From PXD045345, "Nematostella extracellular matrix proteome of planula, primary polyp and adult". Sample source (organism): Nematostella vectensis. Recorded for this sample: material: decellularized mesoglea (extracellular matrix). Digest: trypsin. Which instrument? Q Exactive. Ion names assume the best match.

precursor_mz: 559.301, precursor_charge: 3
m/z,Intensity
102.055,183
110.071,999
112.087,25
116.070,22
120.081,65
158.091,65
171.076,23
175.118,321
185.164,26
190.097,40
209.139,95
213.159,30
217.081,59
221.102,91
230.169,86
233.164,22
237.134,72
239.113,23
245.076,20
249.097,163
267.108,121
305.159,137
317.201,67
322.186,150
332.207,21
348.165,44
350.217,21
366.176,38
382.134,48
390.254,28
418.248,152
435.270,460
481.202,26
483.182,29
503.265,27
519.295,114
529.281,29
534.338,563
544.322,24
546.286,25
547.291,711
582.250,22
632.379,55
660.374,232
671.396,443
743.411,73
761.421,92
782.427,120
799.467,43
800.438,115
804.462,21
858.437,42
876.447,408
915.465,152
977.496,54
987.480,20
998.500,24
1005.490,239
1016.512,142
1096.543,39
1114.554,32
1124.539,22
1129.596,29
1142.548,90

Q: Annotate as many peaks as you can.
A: 175.118 [y1+] | 322.186 [y2+] | 435.270 [y3+] | 534.338 [y4+] | 671.396 [y5+] | 800.438 [y6+] | 915.465 [y7+] | 1016.512 [y8+] | 1129.596 [y9+] | 317.201 [b1+] | 418.248 [b2+] | 547.291 [b3+] | 660.374 [b4+] | 761.421 [b5+] | 876.447 [b6+] | 1005.490 [b7+] | 1142.548 [b8+] | 158.091 [y1-NH3+] | 305.159 [y2-NH3+] | 782.427 [y6-H2O+] | 998.500 [y8-H2O+] | 529.281 [b3-H2O+] | 743.411 [b5-H2O+] | 858.437 [b6-H2O+] | 987.480 [b7-H2O+] | 1124.539 [b8-H2O+] | 390.254 [a2+] | 519.295 [a3+] | 632.379 [a4+] | 977.496 [a7+] | 1114.554 [a8+] | 185.164 [internal-VI-CO] | 209.139 [internal-HV-CO] | 213.159 [internal-VI] | 217.081 [internal-TD] | 237.134 [internal-HV] | 239.113 [internal-EH-CO] | 245.076 [internal-DE] | 249.097 [internal-EH-H2O] | 267.108 [internal-EH] | 348.165 [internal-EHV-H2O] | 350.217 [internal-HVI] | 366.176 [internal-EHV] | 382.134 [internal-DEH] | 481.202 [internal-DEHV] | 483.182 [internal-TDEH] | 102.055 [imm(E)] | 110.071 [imm(H)] | 112.087 [imm(R-NH3)] | 120.081 [imm(F)] | 230.169 [tag ion]

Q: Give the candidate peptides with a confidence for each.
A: (+229.16)-STEITDEHVIFR
Posterior probability: 0.99

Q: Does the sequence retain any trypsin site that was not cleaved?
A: None were missed.

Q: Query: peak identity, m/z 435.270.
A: Peak m/z 435.270 -> y3+: the last 3 residues (IFR), charge 1+.